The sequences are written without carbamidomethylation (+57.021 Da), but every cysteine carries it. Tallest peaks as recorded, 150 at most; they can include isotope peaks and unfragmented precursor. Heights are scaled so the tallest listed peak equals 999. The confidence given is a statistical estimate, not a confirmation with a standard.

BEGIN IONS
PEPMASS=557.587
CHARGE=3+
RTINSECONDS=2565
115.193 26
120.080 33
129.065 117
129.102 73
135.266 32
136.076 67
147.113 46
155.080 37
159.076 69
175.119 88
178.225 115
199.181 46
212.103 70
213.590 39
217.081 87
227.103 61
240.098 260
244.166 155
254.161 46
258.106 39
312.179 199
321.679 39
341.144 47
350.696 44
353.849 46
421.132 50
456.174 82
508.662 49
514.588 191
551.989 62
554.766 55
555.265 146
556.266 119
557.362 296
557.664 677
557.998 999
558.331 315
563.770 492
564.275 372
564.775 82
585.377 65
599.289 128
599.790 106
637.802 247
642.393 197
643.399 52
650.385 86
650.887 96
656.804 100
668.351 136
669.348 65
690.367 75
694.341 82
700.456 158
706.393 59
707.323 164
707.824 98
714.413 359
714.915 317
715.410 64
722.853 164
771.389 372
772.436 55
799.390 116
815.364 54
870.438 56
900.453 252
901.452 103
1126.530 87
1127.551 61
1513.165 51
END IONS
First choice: EQTDAPETMLQDHR
Certainty: 0.99
Chemical formula: C67H107N21O27S
Calculated monoisotopic mass: 1669.7366 Da
Matched intensity: 29%
Bond coverage: 9 of 13
Taxon: Mus musculus
Peak identities: 175.119 y1, 240.098 b2-H2O, 258.106 b2, 312.179 y2, 341.144 b3-H2O, 456.174 b4-H2O, 554.766 y9-H2O(2+), 555.265 y4, 563.770 y9(2+), 564.275 y9(2+) iso1, 564.775 y9(2+) iso2, 599.289 y10(2+), 599.790 y10(2+) iso1, 656.804 y11(2+), 668.351 y5, 669.348 y5 iso1, 707.323 y12(2+), 707.824 y12(2+) iso1, 799.390 y6, 1126.530 y9

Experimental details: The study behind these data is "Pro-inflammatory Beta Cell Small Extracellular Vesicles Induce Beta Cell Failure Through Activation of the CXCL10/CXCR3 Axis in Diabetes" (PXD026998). The biological material was derived from Mus musculus. The sample: strain: MIN6; material: small extracellular vesicles from beta cells. Digestion was done with trypsin. Note that the data were acquired on Orbitrap Fusion Lumos with HCD fragmentation.